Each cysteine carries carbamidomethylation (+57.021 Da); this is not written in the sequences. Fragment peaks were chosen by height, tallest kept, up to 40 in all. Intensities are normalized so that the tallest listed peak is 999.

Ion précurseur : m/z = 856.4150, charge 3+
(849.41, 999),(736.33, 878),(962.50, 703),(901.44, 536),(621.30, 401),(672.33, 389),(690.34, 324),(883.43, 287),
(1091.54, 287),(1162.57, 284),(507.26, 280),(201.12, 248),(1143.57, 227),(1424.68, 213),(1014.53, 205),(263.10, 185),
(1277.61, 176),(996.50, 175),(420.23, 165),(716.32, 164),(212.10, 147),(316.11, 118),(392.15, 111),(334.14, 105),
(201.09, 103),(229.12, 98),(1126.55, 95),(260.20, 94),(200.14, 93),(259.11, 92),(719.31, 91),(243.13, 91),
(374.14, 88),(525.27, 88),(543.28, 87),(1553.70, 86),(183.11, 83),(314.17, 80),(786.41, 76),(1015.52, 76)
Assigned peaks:
y2	260.20
y3	420.23
y4	507.26
y5	621.30
y6	736.33
y7	849.41
y8	962.50
y9	1091.54
y10	1162.57
y11	1277.61
y12	1424.68
y13	1553.70
b2	229.12
b5	543.28
b6	690.34
b8	901.44
b9	1014.53
b10	1143.57
y6-NH3	719.31
b5-H2O	525.27
b6-H2O	672.33
b8-H2O	883.43
b10-NH3	1126.55
a2	201.12
internal AK	200.14
internal AE	201.09
internal PN	212.10
internal IE	243.13
internal DF	263.10
internal AEL	314.17
internal DAE	316.11
internal FDA	334.14
internal EFD-H2O	374.14
internal EFD	392.15
internal PNIEFD	716.32
Best match: EVAKDFPNIEFDAELLDNSCLK
Estimated confidence: 99%
Chemical formula: C113H175N27O39S
Calculated monoisotopic mass: 2566.2261 Da
Error: -1.1 ppm
Cleavages seen: 16 of 21
Measured neutral mass: 2566.223 Da
Order taken from the database: E1-V2, A3-D5, P7-N8, L21-K22

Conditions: Derived from Verticillium dahliae JR2. Sample details: strain: JR2; material: mycelium; medium: potato dextrose medium; time: 72 h growth; extract: GFP-Trap affinity pull-down. Proteolysis was carried out with trypsin. MS/MS acquired on Q Exactive HF. Charge deconvolution was applied to those fragments whose charge was readable.